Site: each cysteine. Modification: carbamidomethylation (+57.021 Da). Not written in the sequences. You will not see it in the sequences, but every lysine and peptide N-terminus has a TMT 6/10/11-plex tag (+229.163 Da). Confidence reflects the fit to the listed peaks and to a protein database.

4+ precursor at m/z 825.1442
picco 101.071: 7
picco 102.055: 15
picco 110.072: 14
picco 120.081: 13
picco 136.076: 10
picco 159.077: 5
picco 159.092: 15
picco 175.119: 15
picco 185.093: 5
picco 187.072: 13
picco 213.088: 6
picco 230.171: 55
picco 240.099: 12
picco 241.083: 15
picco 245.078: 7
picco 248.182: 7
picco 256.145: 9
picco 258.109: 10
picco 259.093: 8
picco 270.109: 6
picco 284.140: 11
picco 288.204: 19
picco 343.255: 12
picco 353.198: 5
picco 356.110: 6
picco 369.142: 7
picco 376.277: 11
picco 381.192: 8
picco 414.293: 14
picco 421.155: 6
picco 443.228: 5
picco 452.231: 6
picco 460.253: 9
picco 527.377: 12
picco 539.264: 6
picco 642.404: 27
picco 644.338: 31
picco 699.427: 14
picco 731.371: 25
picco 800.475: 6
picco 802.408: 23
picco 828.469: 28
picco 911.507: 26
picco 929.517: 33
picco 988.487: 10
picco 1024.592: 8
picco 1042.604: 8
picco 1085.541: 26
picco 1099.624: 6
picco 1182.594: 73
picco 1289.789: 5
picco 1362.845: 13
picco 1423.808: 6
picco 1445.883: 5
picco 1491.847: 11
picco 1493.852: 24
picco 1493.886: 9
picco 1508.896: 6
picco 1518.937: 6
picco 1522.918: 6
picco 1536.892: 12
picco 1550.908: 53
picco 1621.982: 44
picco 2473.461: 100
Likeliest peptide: LALDGETLGEEEQEDEQPPWASPSPTSR
ID confidence: confident
Modified residues: only the fixed ones
Share of listed intensity explained: 60%
Backbone bonds with an ion: 17 of 27
Source protein: Protein scribble homolog (SCRIB, Q14160)
Location: 1416-1443
Order not shown by the fragments: E10-Q17, P23-S24, P25-S27
Annotation: Imm-Q 101.071, Imm-E 102.055, int(AS) 159.077, Imm-W 159.092, y1 175.119, int(SP) 185.093, int(GE) 187.072, whole tag 230.171, int(EQ-H2O) 240.099, int(EE-H2O) 241.083, int(ED) 245.078, int(PW-CO) 256.145, int(EQ) 258.109, int(EE) 259.093, int(PW) 284.140, b1 343.255, int(PPW) 381.192, b2 414.293, y4-NH3 443.228, int(PPWA) 452.231, y4 460.253, b3 527.377, int(PPWAS) 539.264, b4 642.404, y6 644.338, b5 699.427, y7 731.371, a6 800.475, y8 802.408, b6 828.469, b7-H2O 911.507, b7 929.517, y9 988.487, b8-H2O 1024.592, b8 1042.604, y10 1085.541, b9 1099.624, y11 1182.594

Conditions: This one is from Homo sapiens. Proteolytic enzyme: trypsin. Instrument = Q Exactive HF-X. Fragments with a clear isotope pattern were recalculated as singly charged ions.